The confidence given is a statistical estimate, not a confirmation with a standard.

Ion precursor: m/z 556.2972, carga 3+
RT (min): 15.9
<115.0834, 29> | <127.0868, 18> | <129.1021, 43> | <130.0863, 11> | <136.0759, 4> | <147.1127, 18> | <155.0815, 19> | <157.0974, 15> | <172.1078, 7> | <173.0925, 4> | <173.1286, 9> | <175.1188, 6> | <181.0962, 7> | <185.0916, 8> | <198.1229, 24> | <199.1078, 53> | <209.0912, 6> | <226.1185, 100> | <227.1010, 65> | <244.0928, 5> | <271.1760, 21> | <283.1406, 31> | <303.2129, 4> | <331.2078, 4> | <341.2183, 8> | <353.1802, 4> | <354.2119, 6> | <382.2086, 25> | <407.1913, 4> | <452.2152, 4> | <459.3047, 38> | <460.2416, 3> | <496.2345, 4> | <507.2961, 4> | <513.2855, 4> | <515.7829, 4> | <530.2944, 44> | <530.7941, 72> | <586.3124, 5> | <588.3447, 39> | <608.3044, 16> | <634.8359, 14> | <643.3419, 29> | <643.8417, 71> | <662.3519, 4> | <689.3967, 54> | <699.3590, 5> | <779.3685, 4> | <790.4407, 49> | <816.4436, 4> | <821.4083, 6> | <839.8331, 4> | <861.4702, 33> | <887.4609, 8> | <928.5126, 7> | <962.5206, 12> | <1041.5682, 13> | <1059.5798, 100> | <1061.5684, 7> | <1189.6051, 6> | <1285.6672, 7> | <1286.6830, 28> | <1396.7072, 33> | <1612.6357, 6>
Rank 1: VGPQPEPTATTEGVRK
Estimated confidence: 99%
PTMs: none
Formula: C71H119N21O25
Backbone bonds with an ion: 11 of 15
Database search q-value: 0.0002
Protein match: Uncharacterized protein (SMACR_03187, A0A8S9A2G1)
Location: 37-52
Organism: Sordaria macrospora
Measured neutral mass: 1665.870 Da
Specificity: one end was not made by the enzyme
Order not fixed by the main ion series: V1-G2, P3-Q4, P5-E6, G13-V14
Peaks accounted for: 147.1127 [y1]; 303.2129 [y2]; 459.3047 [y4]; 588.3447 [y5]; 689.3967 [y6]; 790.4407 [y7]; 861.4702 [y8]; 962.5206 [y9]; 1059.5798 [y10]; 530.2944 [y10^2]; 1285.6672 [y12]; 643.3419 [y12^2]; 157.0974 [b2]; 382.2086 [b4]; 608.3044 [b6]; 130.0863 [y1-NH3]; 1041.5682 [y10-H2O]; 634.8359 [y12-NH3^2]; 1396.7072 [y13-NH3]; 129.1021 [a2]; 354.2119 [a4]; 127.0868 [int GP-CO]; 155.0815 [int GP]; 173.0925 [int TA]; 181.0962 [int PT-H2O]; 198.1229 [int PQ-CO]; 199.1078 [int PT]; 209.0912 [int PE-H2O]; 226.1185 [int PQ]; 227.1010 [int PE]; 283.1406 [int GPQ]; 452.2152 [int PQPE]

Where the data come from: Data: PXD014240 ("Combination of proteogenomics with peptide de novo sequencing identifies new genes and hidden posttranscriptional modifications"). Derived from Sordaria macrospora. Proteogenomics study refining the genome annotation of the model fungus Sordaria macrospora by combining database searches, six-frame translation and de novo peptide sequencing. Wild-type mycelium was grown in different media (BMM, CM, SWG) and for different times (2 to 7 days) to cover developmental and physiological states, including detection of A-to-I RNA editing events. Recorded for this sample: strain: R19027 (wild type); genotype: wild type; genome: PRJNA391581; material: mycelium; time: 7 days; medium: BMM liquid medium; method: trypsin digestion, pH 8. Digestion of the proteins employed trypsin.